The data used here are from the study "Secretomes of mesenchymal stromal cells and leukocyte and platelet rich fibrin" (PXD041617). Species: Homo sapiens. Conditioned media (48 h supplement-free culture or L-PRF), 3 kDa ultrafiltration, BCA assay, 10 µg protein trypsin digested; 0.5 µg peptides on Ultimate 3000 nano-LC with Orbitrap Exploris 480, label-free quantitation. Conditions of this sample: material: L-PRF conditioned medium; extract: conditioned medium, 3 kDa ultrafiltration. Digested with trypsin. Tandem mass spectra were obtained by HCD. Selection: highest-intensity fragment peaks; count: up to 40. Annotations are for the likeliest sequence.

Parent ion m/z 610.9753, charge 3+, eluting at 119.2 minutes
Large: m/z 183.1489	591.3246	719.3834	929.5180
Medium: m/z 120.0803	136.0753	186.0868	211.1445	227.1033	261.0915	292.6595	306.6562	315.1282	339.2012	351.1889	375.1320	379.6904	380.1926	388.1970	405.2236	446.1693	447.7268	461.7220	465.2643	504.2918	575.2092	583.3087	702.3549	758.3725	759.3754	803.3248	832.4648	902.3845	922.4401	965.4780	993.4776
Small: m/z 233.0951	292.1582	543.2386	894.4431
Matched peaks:
120.0803: imm. F
183.1489: int(PI-CO)
186.0868: int(NA)
211.1445: int(PI)
233.0951: a2
261.0915: b2
315.1282: int(ENA)
339.2012: int(PIQ)
351.1889: y6-H2O(2+)
375.1320: b3
388.1970: y3-NH3
405.2236: y3
446.1693: b4
465.2643: y8(2+)
504.2918: y4
575.2092: b5
591.3246: y5
702.3549: y6-NH3
719.3834: y6
803.3248: b7
832.4648: y7
902.3845: b8
929.5180: y8
Likeliest peptide: MENAELDVPIQSVFT[-18.0106]R - 85%
PTMs: dehydration on T15; Molecular formula: C80H127N21O26S; Calculated mass: 1829.8982 Da; Backbone bonds with an ion: 11 of 15; Source protein: Thrombospondin-1 (THBS1, P07996); Residues: 174-189; Observed mass: 1829.904 Da